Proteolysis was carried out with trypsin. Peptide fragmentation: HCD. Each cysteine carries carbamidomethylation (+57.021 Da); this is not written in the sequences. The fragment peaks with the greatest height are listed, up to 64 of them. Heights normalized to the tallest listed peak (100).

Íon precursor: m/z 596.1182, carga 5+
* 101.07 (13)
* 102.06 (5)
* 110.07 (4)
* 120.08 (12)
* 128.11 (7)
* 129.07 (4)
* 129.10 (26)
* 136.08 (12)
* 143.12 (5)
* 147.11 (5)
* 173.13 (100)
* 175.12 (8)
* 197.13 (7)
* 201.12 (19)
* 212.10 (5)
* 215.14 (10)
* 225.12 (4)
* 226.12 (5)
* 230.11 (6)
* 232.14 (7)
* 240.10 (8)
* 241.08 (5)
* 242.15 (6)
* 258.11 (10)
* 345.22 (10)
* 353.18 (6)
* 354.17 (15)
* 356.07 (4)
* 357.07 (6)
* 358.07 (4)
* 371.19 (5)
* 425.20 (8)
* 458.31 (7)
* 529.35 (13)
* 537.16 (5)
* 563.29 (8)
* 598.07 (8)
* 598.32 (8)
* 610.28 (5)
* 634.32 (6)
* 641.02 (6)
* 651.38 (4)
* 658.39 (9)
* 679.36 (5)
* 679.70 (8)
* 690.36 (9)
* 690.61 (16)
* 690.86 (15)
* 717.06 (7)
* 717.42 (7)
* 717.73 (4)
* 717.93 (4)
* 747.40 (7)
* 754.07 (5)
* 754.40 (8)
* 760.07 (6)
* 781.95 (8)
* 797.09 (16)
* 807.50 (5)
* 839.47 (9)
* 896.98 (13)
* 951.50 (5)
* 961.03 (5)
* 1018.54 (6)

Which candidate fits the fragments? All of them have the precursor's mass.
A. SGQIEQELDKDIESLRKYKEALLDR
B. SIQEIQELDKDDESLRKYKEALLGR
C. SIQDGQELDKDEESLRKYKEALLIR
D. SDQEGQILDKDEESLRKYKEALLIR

Answer B: SIQEIQELDKDDESLRKYKEALLGR.

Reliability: 0.99
Assignments: y1 = 175.12 | y2 = 232.14 | y3 = 345.22 | y4 = 458.31 | y5 = 529.35 | y6 = 658.39 | y13^2 = 781.95 | y14^2 = 839.47 | y15^2 = 896.98 | y15^3 = 598.32 | y16^2 = 961.03 | y16^3 = 641.02 | y17^2 = 1018.54 | y17^3 = 679.36 | y18^3 = 717.06 | y19^3 = 760.07 | b2 = 201.12 | a2 = 173.13 | int QE-28 = 230.11 | int QE-18 = 240.10 | int IQ = 242.15 | int QE = 258.11 | int IQE-18 = 353.18 | int IQE = 371.19 | Imm-Q = 101.07 | Imm-E = 102.06 | Imm-Y = 136.08 | y17^3 M+1 = 679.70